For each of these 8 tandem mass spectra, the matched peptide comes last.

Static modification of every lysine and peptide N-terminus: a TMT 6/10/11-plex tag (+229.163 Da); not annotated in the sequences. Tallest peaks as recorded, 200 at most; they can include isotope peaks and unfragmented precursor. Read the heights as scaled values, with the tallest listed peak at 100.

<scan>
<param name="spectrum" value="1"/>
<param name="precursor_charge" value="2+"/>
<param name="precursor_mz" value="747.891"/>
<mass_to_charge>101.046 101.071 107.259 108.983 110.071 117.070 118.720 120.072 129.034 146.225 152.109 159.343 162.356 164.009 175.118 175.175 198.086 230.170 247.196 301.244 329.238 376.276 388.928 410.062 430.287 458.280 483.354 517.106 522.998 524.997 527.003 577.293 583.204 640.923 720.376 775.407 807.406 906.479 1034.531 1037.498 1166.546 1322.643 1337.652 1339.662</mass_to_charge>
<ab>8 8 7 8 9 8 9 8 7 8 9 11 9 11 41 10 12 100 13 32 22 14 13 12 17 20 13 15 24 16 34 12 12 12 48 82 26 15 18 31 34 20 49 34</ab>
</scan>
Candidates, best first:
1. VEFDSVQSAQR, 99%
PTMs: only the fixed ones
Source protein: Heteroous nuclear ribonucleoprotein L (HNRNPL, A0A8C0S671)
Residues: 235-245
Neutral mass: 1493.767 Da
Labelled peaks:
- imm(Q), 101.071
- y1, 175.118
- intact tag, 230.170
- a1, 301.244
- b1, 329.238
- a2, 430.287
- b2, 458.280
- b4, 720.376
- y7, 775.407
- b5, 807.406
- b6, 906.479
- b7, 1034.531
- y9, 1037.498
- y10, 1166.546

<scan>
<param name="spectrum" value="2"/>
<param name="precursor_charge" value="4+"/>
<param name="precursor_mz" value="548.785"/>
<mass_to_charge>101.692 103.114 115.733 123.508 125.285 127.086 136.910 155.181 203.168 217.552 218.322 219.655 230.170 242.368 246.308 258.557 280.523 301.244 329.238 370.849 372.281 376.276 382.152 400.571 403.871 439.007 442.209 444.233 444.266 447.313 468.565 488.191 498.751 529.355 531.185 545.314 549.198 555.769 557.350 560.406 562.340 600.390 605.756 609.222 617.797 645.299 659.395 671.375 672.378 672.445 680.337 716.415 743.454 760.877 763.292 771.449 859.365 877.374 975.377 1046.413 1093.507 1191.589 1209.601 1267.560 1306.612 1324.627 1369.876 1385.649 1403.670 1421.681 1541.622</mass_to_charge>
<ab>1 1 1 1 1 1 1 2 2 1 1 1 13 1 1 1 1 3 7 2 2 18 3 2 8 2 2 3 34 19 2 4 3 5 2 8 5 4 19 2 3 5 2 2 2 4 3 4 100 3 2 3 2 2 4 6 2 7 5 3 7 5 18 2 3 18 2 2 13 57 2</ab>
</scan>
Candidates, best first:
1. VDIDVPDVNIEGPDAK with a calcium ion in place of two protons (+37.947 Da) (unlocalised), 90%
Source protein: AHNAK nucleoprotein (AHNAK, A0A8C0MJ24)
Neutral mass: 2191.111 Da
Labelled peaks:
- intact tag, 230.170
- a1, 301.244
- b1, 329.238
- y1, 376.276
- y6^2+, 442.209
- b2, 444.266
- y2, 447.313
- y7^2+, 498.751
- a3, 529.355
- y3-NH3, 545.314
- y8^2+, 555.769
- b3, 557.350
- y3, 562.340
- y4, 659.395
- b4, 672.378
- y5, 716.415
- a5, 743.454
- y12^2+, 760.877
- b5, 771.449
- y8-NH3, 1093.507
- y9-H2O, 1191.589
- y9, 1209.601
- y10-H2O, 1306.612
- y10, 1324.627
- y11-H2O, 1403.670
- y11, 1421.681

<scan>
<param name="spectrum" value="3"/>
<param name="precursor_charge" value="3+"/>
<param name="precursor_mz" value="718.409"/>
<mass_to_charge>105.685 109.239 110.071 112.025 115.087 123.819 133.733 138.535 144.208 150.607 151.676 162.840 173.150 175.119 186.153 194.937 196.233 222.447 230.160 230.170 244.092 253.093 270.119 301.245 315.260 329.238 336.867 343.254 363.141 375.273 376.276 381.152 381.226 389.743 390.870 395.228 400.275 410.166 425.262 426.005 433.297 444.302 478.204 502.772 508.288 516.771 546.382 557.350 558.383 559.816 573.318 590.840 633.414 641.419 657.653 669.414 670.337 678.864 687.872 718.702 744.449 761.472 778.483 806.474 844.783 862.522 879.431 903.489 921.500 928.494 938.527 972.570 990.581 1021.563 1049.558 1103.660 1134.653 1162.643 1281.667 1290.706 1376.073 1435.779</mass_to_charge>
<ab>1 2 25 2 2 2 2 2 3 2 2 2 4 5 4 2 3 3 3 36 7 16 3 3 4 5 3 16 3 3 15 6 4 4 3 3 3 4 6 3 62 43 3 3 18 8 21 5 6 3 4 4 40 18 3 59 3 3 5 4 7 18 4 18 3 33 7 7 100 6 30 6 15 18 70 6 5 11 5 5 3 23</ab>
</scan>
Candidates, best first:
1. LTPQHDQIQTQSLGK with an M+1 precursor, 99%
PTMs: only the fixed ones
Source protein: 5'-(N(7)-methylguanosine 5'-triphospho)-[mRNA] hydrolase (DCP1A, A0A8P0NAV0)
Residues: 451-465
Neutral mass: 2152.205 Da (M+1 peak)
Labelled peaks:
- imm(H), 110.071
- intact tag, 230.170
- int DQ, 244.092
- int HD, 253.093
- a1, 315.260
- b1, 343.254
- y1, 376.276
- int QHD, 381.152
- b5-NH3^2+, 395.228
- y2, 433.297
- b2, 444.302
- int PQHD, 478.204
- b7-NH3^2+, 516.771
- y3, 546.382
- b8-NH3^2+, 573.318
- y4, 633.414
- a4, 641.419
- b4, 669.414
- y5-NH3, 744.449
- y5, 761.472
- a5, 778.483
- b5, 806.474
- y6, 862.522
- b6-H2O, 903.489
- b6, 921.500
- y7-H2O, 972.570
- y7, 990.581
- a7, 1021.563
- b7, 1049.558
- y8, 1103.660
- a8, 1134.653
- b8, 1162.643
- b9, 1290.706

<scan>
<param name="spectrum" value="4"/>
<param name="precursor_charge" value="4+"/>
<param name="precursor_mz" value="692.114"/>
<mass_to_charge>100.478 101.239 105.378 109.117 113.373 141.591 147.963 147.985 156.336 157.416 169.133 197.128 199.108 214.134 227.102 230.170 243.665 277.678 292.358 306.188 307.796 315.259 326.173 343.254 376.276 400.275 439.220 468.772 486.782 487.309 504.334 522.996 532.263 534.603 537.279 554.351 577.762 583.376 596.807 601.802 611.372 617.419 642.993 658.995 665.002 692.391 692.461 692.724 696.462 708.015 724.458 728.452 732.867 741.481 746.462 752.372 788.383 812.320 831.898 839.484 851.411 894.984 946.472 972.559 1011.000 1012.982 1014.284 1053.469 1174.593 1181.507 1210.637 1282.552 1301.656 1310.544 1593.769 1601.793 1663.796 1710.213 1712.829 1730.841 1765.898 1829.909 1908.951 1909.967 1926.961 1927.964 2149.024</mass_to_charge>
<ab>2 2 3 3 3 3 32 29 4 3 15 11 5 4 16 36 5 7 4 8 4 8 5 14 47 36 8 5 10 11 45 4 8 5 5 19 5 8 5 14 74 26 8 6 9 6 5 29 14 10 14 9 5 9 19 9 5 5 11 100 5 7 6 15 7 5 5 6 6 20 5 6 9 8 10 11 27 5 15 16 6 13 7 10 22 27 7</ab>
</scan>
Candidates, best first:
1. LGPGGLDPVEVYESLPEELQK, carrying a calcium ion in place of two protons (+37.947 Da) at an undetermined site, 90%
Source protein: Hsp90 co-chaperone Cdc37 (CDC37, A0A8C0T995)
Residues: 289-309
Neutral mass: 2764.427 Da
Labelled peaks:
- int PV-CO, 169.133
- int PV, 197.128
- int PE-CO, 199.108
- int PE, 227.102
- intact tag, 230.170
- a1, 315.259
- int LDP, 326.173
- b1, 343.254
- y1, 376.276
- b2, 400.275
- y6^2+, 486.782
- y2-NH3, 487.309
- y2, 504.334
- b4, 554.351
- a5, 583.376
- b5, 611.372
- y3, 617.419
- a6, 696.462
- b6, 724.458
- y4-H2O, 728.452
- y4, 746.462
- b7, 839.484
- y6, 972.559
- y15-NH3^2+, 1012.982
- b11, 1301.656
- b13, 1593.769
- y12-H2O, 1712.829
- y12, 1730.841
- y13, 1829.909
- y14-H2O, 1908.951
- y14-H2O iso1, 1909.967
- y14, 1926.961
- y14 iso1, 1927.964
- b18, 2149.024

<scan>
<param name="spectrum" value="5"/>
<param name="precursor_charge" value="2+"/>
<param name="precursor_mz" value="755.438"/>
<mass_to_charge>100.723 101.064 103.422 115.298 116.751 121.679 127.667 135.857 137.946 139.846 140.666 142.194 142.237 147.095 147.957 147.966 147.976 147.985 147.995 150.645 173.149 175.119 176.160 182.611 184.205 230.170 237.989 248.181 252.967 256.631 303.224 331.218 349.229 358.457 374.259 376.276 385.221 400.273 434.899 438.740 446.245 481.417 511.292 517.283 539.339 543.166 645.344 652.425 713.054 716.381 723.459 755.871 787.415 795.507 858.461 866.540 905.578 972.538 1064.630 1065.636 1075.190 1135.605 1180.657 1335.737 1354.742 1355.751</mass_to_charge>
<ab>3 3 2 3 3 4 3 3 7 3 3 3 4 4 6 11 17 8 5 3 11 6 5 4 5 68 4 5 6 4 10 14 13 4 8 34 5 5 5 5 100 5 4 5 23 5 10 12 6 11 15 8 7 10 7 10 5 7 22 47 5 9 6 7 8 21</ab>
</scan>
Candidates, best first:
1. TN[Deamidated]AQAAALYK, 99%
PTMs: deamidation on N2
Neutral mass: 1508.861 Da
Labelled peaks:
- intact tag, 230.170
- a1, 303.224
- b1, 331.218
- y1, 376.276
- b2, 446.245
- b3, 517.283
- y2, 539.339
- b4, 645.344
- y3, 652.425
- b5, 716.381
- y4, 723.459
- b6, 787.415
- b7, 858.461
- y8, 1064.630

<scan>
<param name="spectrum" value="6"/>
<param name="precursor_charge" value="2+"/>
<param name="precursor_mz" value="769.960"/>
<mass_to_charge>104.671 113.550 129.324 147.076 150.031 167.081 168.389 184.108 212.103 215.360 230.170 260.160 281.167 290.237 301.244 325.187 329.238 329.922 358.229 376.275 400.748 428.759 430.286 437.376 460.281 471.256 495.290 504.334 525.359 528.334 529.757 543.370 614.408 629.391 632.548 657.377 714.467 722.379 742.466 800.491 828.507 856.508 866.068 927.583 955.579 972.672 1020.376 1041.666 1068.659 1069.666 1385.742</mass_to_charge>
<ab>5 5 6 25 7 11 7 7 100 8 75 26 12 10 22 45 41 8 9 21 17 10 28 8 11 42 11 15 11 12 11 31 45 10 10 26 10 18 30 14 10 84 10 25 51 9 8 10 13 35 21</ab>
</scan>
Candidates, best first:
1. VTIAQGGVLPNIQ, 99%
PTMs: only the fixed ones
Neutral mass: 1537.905 Da
Labelled peaks:
- y1, 147.076
- int PN-CO, 184.108
- int PN, 212.103
- intact tag, 230.170
- y2, 260.160
- a1, 301.244
- int LPN, 325.187
- b1, 329.238
- b2, 430.286
- y4, 471.256
- b3-H2O, 525.359
- b3, 543.370
- b4, 614.408
- a5, 714.467
- b5, 742.466
- b7, 856.508
- a8, 927.583
- b8, 955.579
- b9, 1068.659

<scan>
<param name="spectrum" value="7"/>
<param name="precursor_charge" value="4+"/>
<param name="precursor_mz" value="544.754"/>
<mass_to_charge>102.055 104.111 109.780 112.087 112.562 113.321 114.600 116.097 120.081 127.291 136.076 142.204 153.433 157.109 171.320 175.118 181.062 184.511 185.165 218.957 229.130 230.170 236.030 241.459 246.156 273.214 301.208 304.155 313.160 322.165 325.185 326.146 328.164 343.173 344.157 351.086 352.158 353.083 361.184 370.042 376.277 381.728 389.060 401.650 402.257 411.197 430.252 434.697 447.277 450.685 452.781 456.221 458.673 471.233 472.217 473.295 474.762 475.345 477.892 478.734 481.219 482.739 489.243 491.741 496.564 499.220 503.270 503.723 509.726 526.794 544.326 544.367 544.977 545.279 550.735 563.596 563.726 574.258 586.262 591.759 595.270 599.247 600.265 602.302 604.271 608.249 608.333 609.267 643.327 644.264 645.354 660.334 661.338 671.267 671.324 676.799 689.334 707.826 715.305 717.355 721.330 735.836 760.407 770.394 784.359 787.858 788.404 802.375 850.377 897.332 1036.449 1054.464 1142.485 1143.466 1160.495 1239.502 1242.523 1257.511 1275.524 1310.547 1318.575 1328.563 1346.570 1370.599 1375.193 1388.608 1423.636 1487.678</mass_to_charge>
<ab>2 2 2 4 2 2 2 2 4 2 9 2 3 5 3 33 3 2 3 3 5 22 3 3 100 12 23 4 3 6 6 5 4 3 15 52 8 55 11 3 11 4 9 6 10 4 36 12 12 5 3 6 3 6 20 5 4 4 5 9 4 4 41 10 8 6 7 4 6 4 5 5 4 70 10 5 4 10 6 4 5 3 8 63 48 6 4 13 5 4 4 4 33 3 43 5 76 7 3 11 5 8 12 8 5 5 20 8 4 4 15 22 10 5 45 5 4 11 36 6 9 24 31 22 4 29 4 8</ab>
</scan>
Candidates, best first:
1. AEDGSVIDYELIDQDAR, carrying a calcium ion in place of two protons (+37.947 Da) at an undetermined site, 90%
Neutral mass: 2174.987 Da
Labelled peaks:
- imm(E), 102.055
- imm(R-NH3), 112.087
- imm(Y), 136.076
- y1-H2O, 157.109
- y1, 175.118
- y2-NH3, 229.130
- intact tag, 230.170
- y2, 246.156
- a1, 273.214
- b1, 301.208
- y3-H2O, 343.173
- y3-NH3, 344.157
- y3, 361.184
- a2, 402.257
- b2, 430.252
- y4-H2O, 471.233
- y4-NH3, 472.217
- y4, 489.243
- y8^2+, 499.220
- y5-H2O, 586.262
- b4, 602.302
- y5, 604.271
- a5, 661.338
- b5-H2O, 671.324
- b5, 689.334
- y6, 717.355
- a6, 760.407
- b6-H2O, 770.394
- y13^2+, 787.858
- b6, 788.404
- y9-H2O, 1142.485
- y9-NH3, 1143.466
- y9, 1160.495
- y10-H2O, 1257.511
- y10, 1275.524
- a10, 1318.575
- b10-H2O, 1328.563
- b10, 1346.570
- y11-H2O, 1370.599
- y11, 1388.608
- y12, 1487.678

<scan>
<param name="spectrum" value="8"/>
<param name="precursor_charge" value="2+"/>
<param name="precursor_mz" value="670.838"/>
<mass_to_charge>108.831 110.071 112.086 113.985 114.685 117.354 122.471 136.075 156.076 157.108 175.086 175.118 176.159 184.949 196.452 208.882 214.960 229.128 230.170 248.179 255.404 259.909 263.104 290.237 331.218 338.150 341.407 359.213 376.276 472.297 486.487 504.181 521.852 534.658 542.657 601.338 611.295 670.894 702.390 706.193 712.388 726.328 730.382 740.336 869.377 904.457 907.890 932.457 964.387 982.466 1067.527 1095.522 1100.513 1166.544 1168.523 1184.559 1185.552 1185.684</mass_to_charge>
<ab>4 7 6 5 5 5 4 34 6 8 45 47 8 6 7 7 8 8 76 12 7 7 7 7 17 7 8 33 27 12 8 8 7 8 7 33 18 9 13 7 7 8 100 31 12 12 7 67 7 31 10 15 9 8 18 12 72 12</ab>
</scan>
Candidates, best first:
1. ELEEW[Oxidation]YAR, 90%
PTMs: oxidation on W5
Neutral mass: 1339.661 Da
Labelled peaks:
- imm(R-NH3), 112.086
- imm(Y), 136.075
- y1-H2O, 157.108
- y1, 175.118
- y2-NH3, 229.128
- intact tag, 230.170
- a1, 331.218
- b1, 359.213
- b2, 472.297
- b3, 601.338
- y4, 611.295
- a4, 702.390
- b4, 730.382
- y5, 740.336
- y6, 869.377
- a5, 904.457
- b5, 932.457
- y7, 982.466
- a6, 1067.527
- b6, 1095.522
- b7, 1166.544

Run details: The sample was taken from Canis lupus familiaris. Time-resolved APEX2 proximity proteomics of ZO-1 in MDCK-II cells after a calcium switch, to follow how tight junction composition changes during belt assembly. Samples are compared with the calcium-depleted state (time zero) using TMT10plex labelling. Proteins were subjected to digestion with trypsin. Analysis was carried out on Orbitrap Fusion Lumos.